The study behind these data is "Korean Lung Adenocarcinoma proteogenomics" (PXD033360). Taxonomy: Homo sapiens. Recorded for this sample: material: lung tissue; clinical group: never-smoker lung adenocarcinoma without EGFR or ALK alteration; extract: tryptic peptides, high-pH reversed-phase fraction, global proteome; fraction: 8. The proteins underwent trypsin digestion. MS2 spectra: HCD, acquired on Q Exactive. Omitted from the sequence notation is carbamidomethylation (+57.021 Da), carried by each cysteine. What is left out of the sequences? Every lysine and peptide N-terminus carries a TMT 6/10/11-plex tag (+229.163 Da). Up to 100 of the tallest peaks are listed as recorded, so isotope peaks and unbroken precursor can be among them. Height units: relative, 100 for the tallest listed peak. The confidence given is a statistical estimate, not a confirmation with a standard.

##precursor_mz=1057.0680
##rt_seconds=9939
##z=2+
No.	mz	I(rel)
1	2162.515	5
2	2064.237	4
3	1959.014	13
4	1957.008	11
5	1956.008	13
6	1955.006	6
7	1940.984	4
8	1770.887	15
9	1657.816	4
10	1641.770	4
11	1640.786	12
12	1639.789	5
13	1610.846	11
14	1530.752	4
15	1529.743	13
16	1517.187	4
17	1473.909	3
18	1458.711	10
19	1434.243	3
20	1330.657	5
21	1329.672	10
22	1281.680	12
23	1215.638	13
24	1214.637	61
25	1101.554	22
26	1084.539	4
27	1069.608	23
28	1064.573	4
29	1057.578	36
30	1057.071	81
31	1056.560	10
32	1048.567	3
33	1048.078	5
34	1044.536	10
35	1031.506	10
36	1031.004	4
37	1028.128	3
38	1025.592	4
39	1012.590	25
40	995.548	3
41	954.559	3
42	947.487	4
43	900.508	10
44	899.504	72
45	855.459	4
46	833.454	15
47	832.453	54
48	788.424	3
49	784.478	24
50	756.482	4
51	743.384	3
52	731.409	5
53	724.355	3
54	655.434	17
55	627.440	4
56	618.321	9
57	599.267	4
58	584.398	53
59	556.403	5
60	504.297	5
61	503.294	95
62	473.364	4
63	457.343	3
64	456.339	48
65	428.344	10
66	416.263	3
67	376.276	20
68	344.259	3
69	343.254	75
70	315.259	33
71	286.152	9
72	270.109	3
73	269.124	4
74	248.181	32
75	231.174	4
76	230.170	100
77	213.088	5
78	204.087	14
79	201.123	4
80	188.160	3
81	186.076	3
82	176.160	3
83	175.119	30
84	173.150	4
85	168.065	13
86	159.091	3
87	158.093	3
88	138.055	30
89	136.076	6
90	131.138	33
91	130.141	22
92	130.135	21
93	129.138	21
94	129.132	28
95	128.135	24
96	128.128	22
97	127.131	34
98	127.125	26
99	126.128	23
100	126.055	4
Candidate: LLQAEDLGPDTLDSLQR (prob. 99%)
Modifications: only the fixed ones | Backbone bonds with an ion: 15 of 16 | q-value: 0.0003 | Organism: Homo sapiens | Observed mass: 2112.121 Da
Peak annotations: 126.128 [reporter], 127.125 [reporter], 127.131 [reporter], 128.128 [reporter], 128.135 [reporter], 129.132 [reporter], 129.138 [reporter], 130.135 [reporter], 130.141 [reporter], 131.138 [reporter], 158.093 [y1-NH3], 175.119 [y1], 201.123 [internal SL], 213.088 [internal PD], 230.170 [whole tag], 231.174 [whole tag isotope], 270.109 [internal GPD], 286.152 [y2-NH3], 315.259 [a1], 343.254 [b1], 344.259 [b1 isotope], 416.263 [y3], 428.344 [a2], 456.339 [b2], 457.343 [b2 isotope], 503.294 [y4], 504.297 [y4 isotope], 556.403 [a3], 584.398 [b3], 618.321 [y5], 627.440 [a4], 655.434 [b4], 731.409 [y6], 756.482 [a5], 784.478 [b5], 832.453 [y7], 833.454 [y7 isotope], 899.504 [b6], 900.508 [b6 isotope], 947.487 [y8], 1012.590 [b7], 1044.536 [y9], 1057.071 [precursor++], 1057.578 [precursor++ isotope], 1069.608 [b8], 1101.554 [y10], 1214.637 [y11], 1215.638 [y11 isotope], 1281.680 [b10], 1329.672 [y12], 1458.711 [y13], 1529.743 [y14], 1530.752 [y14 isotope], 1610.846 [b13], 1639.789 [y15-H2O], 1640.786 [y15-NH3], 1657.816 [y15], 1770.887 [y16]